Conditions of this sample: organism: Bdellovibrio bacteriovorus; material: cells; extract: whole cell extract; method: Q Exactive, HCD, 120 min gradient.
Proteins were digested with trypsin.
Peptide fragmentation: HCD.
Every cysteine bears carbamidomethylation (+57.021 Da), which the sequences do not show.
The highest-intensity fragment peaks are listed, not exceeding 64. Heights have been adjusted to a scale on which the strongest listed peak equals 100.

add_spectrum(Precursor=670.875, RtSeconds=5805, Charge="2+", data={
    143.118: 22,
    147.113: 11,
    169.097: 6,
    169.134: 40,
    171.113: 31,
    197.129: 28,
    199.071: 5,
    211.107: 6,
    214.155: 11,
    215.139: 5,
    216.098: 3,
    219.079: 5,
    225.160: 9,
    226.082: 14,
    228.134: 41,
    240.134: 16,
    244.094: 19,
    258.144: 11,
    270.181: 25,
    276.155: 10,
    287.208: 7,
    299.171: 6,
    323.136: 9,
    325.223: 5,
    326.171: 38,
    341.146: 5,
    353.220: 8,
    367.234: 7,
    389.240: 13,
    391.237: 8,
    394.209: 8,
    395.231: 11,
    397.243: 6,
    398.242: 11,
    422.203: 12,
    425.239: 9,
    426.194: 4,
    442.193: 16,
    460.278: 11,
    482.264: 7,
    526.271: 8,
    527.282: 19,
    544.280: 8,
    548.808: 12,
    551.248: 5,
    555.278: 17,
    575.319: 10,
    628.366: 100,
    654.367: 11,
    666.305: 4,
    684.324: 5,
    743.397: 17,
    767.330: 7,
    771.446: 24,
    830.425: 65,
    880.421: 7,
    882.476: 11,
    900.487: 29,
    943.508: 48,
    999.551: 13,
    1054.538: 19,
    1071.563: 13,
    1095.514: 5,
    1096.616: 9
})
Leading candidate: GLVQISDPAAIEK
Match confidence: confident, 99%
Modifications: none
Monoisotopic mass: 1339.7347 Da
Intensity explained: 51%
Protein match: Aspartyl/glutamyl-tRNA(Asn/Gln) amidotransferase subunit B (gatB, P61341)
Residues: 411-423
Organism: Bdellovibrio bacteriovorus
Neutral mass: 1339.735 Da
Order taken from the database: G1-L2, P8-A9
Peaks accounted for:
ion	m/z
a2	143.118
y1	147.113
internal PA	169.097
b2	171.113
internal VQ	228.134
internal PAA	240.134
y2-18	258.144
b3	270.181
y2	276.155
internal PAAI	353.220
y3	389.240
b4	398.242
y4	460.278
internal PAAIE	482.264
y10-18^2	527.282
y6	628.366
y7	743.397
y8	830.425
y9	943.508
y10-17	1054.538
y10	1071.563
Probably co-isolated: ENPVEVPPSLMK (2+, m/z 670.35): b2 244.094, b3 341.146, y3 391.237, y5 575.319, y7 771.446, y8 900.487, y9 999.551